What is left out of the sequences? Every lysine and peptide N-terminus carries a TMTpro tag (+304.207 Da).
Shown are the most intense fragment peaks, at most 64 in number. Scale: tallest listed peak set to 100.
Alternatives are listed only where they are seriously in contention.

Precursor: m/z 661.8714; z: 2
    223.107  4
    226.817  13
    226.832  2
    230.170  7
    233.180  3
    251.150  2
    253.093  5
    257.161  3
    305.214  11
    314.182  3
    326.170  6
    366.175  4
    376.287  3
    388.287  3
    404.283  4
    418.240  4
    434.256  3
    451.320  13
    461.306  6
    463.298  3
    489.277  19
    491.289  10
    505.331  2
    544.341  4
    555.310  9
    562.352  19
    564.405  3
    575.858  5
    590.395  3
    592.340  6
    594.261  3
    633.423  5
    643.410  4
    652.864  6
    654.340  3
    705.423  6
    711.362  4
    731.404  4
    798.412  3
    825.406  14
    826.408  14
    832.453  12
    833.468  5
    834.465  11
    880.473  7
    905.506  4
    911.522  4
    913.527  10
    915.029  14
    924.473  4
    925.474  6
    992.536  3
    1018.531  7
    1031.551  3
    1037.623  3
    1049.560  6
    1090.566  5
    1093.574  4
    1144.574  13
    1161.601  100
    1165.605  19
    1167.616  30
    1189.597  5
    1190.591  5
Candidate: WTLEASGVR (prob. 99%)
PTMs: only the fixed ones
Monoisotopic mass: 1321.7315 Da
Precursor error: -2.4 ppm
Share of listed intensity explained: 21%
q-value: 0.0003
Source protein: Uncharacterized protein (Bd0082, Q6MRJ7)
Residues: 107-115
Taxon: Bdellovibrio bacteriovorus
Observed mass: 1321.728 Da
Marked peaks: y2-NH3+ at 257.16; intact tag at 305.21; y3-NH3+ at 314.18; y4+ at 418.24; a1+ at 463.30; y5+ at 489.28; b1+ at 491.29; b2+ at 592.34; precursor-H2O++ at 652.86; b3+ at 705.42; y7+ at 731.40; y8+ at 832.45; b4+ at 834.47; b5+ at 905.51; b6+ at 992.54; b7-H2O+ at 1031.55; b7+ at 1049.56

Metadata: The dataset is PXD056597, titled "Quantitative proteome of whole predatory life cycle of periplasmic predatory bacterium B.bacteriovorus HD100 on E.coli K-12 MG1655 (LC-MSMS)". Sample species: Bdellovibrio bacteriovorus HD100. Recorded for this sample: strain: HD100 and K-12 MG1655; material: cell pellet; genotype: wild type; medium: Ca/HEPES buffer. Proteins were cut into peptides with trypsin. Recorded on Orbitrap Fusion Lumos.